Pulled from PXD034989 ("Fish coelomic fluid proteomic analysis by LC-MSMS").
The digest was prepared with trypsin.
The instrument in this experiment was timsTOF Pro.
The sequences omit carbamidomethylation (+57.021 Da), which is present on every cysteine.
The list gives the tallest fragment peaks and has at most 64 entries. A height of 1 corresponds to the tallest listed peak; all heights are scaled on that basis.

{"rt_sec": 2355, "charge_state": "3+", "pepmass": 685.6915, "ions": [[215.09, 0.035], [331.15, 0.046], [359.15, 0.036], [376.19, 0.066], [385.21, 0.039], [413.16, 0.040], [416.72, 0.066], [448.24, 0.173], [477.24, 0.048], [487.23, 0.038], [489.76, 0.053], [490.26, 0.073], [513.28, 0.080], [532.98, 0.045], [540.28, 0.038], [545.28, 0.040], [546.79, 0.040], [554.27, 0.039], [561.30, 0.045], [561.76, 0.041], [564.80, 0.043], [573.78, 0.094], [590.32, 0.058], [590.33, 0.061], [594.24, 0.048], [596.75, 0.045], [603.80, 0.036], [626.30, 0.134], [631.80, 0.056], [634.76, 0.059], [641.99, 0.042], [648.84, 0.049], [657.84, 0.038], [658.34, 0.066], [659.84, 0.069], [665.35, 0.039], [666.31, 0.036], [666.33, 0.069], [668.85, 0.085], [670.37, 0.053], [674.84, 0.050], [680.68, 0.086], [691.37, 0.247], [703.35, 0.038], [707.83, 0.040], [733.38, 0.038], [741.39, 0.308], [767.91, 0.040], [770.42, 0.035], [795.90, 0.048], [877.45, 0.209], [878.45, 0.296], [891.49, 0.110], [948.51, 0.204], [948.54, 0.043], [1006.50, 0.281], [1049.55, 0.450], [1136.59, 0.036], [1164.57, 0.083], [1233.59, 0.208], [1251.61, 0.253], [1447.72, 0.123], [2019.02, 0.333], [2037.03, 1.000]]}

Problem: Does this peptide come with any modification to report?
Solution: None to report.

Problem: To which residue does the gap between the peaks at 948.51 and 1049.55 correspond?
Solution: The two peaks differ by 101.04; this matches threonine (T), residue mass 101.05.

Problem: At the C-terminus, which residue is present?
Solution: R, that is, arginine.

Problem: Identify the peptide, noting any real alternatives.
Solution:
#1 DRLQLDHQTGSLTITNSR (confidence 99%)

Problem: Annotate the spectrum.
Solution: 376.19 y3 | 385.21 b3 | 477.24 y4 | 513.28 b4 | 545.28 b9-H2O²⁺ | 554.27 b9²⁺ | 573.78 b10-H2O²⁺ | 590.33 y5 | 626.30 b11²⁺ | 648.84 y12-H2O²⁺ | 657.84 y12²⁺ | 691.37 y6 | 733.38 b13²⁺ | 741.39 b6 | 878.45 b7 | 891.49 y8 | 948.51 y9 | 1006.50 b8 | 1049.55 y10 | 1164.57 b10 | 1233.59 b11-H2O | 1251.61 b11 | 1447.72 b13-H2O

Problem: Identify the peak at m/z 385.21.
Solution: The signal at m/z 385.21 corresponds to b3, namely the first 3 residues (DRL), charge 1+.

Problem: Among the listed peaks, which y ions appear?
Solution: y3, y4, y5, y6, y8, y9, y10 and y12.

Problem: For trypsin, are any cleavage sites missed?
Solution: The peptide has 1, after R2.